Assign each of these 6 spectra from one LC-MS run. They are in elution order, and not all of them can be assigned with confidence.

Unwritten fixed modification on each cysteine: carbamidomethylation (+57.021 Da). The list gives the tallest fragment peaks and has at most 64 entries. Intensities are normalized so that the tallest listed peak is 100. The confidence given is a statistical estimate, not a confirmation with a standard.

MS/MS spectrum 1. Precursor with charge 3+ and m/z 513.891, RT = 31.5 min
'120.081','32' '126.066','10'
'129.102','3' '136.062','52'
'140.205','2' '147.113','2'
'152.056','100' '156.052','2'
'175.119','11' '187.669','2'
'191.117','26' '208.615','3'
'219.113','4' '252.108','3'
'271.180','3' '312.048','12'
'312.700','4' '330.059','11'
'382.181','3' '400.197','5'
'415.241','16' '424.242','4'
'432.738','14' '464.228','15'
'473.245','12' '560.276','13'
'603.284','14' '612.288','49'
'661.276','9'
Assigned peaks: 175.119 -> y1 +R, 208.615 -> y4(2+) +PGS, 473.245 -> y5 +G, 560.276 -> y6 +S, 661.276 -> y12(2+), 219.113 -> b2 +AF, 612.288 -> y12-98(2+), 191.117 -> a2, 120.081 -> immonium F
Match: AFSSRS(ph)YTSGPGSR (25%); alternatively AFSS(ph)RSYTSGPGSR (25%); alternatively AFSSRSYT(ph)SGPGSR (20%); alternatively AFS(ph)SRSYTSGPGSR (15%)
The doubt is over which residue is modified.
Source protein: Keratin, type II cytoskeletal 8 (KRT8, P05787)
Protein's organism: Homo sapiens

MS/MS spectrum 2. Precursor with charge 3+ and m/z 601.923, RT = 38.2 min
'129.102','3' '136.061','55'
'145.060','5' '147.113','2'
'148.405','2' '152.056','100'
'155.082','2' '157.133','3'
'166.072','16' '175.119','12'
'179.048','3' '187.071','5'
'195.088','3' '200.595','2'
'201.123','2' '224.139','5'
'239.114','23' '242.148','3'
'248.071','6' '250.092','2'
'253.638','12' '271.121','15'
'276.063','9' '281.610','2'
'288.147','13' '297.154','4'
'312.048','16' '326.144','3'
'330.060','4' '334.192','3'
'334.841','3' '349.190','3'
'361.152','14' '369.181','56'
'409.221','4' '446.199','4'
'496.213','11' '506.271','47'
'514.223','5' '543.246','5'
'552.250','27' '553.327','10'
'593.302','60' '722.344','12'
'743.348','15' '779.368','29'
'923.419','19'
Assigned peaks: 175.119 -> y1 +R, 409.221 -> y3 +FS, 506.271 -> y4 +P, 253.638 -> y4(2+), 593.302 -> y5 +S, 297.154 -> y5(2+), 722.344 -> y6 +E, 779.368 -> y7 +G, 923.419 -> y9 +GS, 239.114 -> b2 +TH, 326.144 -> b3 +S, 514.223 -> b5 +TS, 288.147 -> y5-18(2+), 496.213 -> b5-18
Match: THSTSSS(ph)LGSGESPFSR (60%); alternatively THSTSS(ph)SLGSGESPFSR (30%)
The doubt is over which residue is modified.
Source protein: Protein NDRG3 (NDRG3, Q9UGV2)
Protein's organism: Homo sapiens

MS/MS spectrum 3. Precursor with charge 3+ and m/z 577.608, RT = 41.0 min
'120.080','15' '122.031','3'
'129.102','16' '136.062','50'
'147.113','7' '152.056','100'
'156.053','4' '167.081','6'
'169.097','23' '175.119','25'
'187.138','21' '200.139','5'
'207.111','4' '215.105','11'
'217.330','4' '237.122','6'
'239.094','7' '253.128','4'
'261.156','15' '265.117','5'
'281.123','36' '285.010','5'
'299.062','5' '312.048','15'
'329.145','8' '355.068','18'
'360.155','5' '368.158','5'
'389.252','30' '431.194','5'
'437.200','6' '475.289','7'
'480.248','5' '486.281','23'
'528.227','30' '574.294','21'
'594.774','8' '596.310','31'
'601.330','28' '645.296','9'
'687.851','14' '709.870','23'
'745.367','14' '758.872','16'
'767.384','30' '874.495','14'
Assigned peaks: 175.119 -> y1 +R, 389.252 -> y3 +TL, 601.330 -> y5 +PD, 594.774 -> y9(2+), 645.296 -> y10(2+) +T, 215.105 -> b2 +VD, 329.145 -> b3 +N, 596.310 -> y10-98(2+), 709.870 -> y12-98(2+), 767.384 -> y13-98(2+)
Match: VDNLTYRTS(ph)PDTLR (85%); alternatively VDNLTYRT(ph)SPDTLR (10%)
The doubt is over which residue is modified.
PTMs: phosphorylation on S9
Explained intensity: 27%
Source protein: Serine/arginine-rich splicing factor 2 (SRSF2, Q01130)
Protein's organism: Homo sapiens
Order not shown by the fragments: V1-D2, Y6-S9, P10-D11, T12-L13

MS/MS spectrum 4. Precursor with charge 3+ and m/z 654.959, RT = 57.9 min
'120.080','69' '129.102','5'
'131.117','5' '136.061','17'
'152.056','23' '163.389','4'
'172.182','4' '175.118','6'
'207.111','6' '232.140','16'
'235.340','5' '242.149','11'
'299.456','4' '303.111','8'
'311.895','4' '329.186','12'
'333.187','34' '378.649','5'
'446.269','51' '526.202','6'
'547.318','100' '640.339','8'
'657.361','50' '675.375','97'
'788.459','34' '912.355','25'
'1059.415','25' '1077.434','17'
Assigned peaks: 175.118 -> y1 +R, 232.140 -> y2 +G, 333.187 -> y3 +T, 446.269 -> y4 +L, 547.318 -> y5 +T, 675.375 -> y6 +Q, 788.459 -> y7 +L, 657.361 -> y6-18, 329.186 -> y6-18(2+), 526.202 -> b5-98, 378.649 -> b7-98(2+), 1077.434 -> b10-98, 242.149 -> internal LQ, 120.080 -> immonium F
Match: MS(ph)SHTETSSFLQTLTGR (25%); alternatively MSS(ph)HTETSSFLQTLTGR (25%); alternatively MSSHT(ph)ETSSFLQTLTGR (10%); alternatively MSSHTETS(ph)SFLQTLTGR (10%)
The doubt is over which residue is modified.

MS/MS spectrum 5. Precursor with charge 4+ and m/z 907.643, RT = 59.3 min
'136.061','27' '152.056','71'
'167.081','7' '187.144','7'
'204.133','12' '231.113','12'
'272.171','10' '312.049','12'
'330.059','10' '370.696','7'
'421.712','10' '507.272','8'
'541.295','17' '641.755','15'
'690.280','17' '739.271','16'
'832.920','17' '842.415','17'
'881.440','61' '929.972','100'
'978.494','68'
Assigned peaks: 204.133 -> y2 +GK, 842.415 -> y7, 421.712 -> y7(2+), 832.920 -> y15(2+), 881.440 -> y16(2+) +P, 929.972 -> y17(2+) +P, 978.494 -> y18(2+) +P, 739.271 -> b14-98(2+)
Match: AS(ph)PDSSSCGERS(ph)PPPPPPPPSDEALLHCVLEGK (20%); alternatively ASPDS(ph)SSCGERS(ph)PPPPPPPPSDEALLHCVLEGK (5%); alternatively ASPDSS(ph)SCGERS(ph)PPPPPPPPSDEALLHCVLEGK (5%); alternatively ASPDSSS(ph)CGERS(ph)PPPPPPPPSDEALLHCVLEGK (5%)
The doubt is over which residue is modified.

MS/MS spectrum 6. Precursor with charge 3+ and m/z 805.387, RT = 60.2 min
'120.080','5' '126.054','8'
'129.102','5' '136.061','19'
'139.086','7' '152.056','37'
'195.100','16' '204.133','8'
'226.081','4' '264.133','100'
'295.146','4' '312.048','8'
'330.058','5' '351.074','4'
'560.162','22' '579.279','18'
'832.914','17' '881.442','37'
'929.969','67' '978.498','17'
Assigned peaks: 204.133 -> y2 +GK, 832.914 -> y15(2+), 881.442 -> y16(2+) +P, 929.969 -> y17(2+) +P, 978.498 -> y18(2+) +P, 129.102 -> y1-18, 264.133 -> b3-98
Match: S(ph)PPPPPPPPSDEALLHCVLEGK (90%)
PTMs: phosphorylation on S1
Explained intensity: 61%
Source protein: Leucine zipper putative tumor suppressor 2 (LZTS2, Q9BRK4)
Protein's organism: Homo sapiens
Order not shown by the fragments: S1-P4, P8-E20, G21-K22

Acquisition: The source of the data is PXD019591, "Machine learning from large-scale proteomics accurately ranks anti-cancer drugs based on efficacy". Sampled organism(s): Homo sapiens. Sample details: material: cancer cell line. Proteins were subjected to digestion with trypsin. The peptides were measured on Q Exactive Plus.